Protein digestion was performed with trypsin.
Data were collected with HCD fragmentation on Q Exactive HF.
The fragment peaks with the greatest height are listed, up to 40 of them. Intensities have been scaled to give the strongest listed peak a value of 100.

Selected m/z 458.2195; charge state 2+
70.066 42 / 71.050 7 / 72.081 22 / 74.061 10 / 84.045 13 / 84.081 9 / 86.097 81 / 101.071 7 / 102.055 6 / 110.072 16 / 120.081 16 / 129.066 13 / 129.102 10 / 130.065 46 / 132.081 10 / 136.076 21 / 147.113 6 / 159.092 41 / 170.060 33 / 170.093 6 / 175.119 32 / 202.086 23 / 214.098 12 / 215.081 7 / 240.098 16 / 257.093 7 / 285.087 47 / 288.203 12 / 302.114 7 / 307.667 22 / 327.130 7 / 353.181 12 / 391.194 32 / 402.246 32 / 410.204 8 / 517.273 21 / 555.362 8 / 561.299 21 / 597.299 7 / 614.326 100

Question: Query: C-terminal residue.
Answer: R, that is, arginine.

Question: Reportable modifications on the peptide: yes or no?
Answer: Nope.

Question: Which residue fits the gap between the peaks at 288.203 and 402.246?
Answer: The match is asparagine (N): gap 114.043, residue mass 114.043.

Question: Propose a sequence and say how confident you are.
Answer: WDPDNLR - near certain, 99%

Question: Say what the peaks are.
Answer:
y5: 614.326
imm. L/I: 86.097
imm. P: 70.066
imm. W: 159.092
y1: 175.119
y3: 402.246
y5++: 307.667
y4: 517.273
y2: 288.203
PDN internal: 327.130
y5-NH3: 597.299
b2: 302.114

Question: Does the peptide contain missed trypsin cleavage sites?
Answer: No, none.